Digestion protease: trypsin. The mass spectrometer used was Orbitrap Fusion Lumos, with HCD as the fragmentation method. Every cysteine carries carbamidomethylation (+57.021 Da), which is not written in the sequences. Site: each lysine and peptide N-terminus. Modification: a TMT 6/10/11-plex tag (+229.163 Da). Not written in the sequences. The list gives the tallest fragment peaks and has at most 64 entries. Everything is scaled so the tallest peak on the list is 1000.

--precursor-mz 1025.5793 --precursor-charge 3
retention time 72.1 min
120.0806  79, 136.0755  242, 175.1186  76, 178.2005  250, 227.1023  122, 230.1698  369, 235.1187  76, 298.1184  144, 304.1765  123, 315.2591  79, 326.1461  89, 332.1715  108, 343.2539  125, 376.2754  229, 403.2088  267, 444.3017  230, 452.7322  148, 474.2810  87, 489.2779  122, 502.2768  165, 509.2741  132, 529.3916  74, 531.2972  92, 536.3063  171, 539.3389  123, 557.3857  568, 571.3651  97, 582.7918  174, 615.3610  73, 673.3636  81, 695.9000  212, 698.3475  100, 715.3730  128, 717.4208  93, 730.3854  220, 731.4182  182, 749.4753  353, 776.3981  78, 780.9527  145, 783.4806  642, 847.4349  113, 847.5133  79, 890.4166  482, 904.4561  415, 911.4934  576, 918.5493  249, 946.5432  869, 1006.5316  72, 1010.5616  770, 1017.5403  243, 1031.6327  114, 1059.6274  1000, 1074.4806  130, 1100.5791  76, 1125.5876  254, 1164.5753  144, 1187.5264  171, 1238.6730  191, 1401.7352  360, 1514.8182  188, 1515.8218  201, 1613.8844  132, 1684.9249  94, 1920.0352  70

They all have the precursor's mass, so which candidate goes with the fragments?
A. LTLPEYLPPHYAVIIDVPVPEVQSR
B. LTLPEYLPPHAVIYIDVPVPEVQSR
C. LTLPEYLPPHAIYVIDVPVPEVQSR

Choose B, LTLPEYLPPHAVIYIDVPVPEVQSR. Series b and y, matched ions: 15 for A, 20 for B and 17 for C.

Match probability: 99%
What each peak is:
imm Y	136.0755
y1	175.1186
internal-PE	227.1023
whole tag	230.1698
internal-PH	235.1187
a1	315.2591
internal-PPH	332.1715
b1	343.2539
internal-PPHA	403.2088
b2	444.3017
y4	489.2779
internal-PPHAV	502.2768
a3	529.3916
b3	557.3857
internal-PPHAVI	615.3610
b10(2+)	695.9000
y6-NH3	698.3475
y6	715.3730
b11(2+)	731.4182
b12(2+)	780.9527
b5	783.4806
y8	911.4934
a6	918.5493
b6	946.5432
y9	1010.5616
a7	1031.6327
b7	1059.6274
y10	1125.5876
y11	1238.6730
y12	1401.7352
y13	1514.8182
y13 13C	1515.8218
y14	1613.8844
y15	1684.9249